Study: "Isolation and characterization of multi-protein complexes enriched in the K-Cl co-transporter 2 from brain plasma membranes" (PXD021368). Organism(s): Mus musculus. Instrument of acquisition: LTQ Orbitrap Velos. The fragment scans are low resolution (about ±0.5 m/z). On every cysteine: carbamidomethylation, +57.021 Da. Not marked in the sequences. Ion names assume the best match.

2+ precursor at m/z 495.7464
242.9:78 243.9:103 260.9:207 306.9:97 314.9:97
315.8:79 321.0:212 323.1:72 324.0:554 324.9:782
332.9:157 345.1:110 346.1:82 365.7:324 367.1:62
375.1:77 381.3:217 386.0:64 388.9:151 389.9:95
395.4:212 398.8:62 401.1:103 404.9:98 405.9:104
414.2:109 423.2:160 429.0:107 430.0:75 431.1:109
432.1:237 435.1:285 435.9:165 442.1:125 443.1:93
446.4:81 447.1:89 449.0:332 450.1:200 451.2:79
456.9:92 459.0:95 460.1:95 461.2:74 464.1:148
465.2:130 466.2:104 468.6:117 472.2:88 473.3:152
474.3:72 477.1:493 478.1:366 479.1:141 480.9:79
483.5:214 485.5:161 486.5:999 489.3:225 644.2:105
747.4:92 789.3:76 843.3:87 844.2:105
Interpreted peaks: 345.1 = y3 +TPK; 442.1 = y4 +P; 324.0 = b2 +RS(ph); 747.4 = b7; 844.2 = b8 +P; 306.9 = b2-NH3; 486.5 = p-H2O²⁺
ID: RS(ph)GPAPTPK
Estimated confidence: very high, 98%
Runners-up: none
Mods: phosphorylation on S2; Calculated monoisotopic mass: 989.4695 Da; Intensity explained: 19%; Backbone bonds with an ion: 5 of 8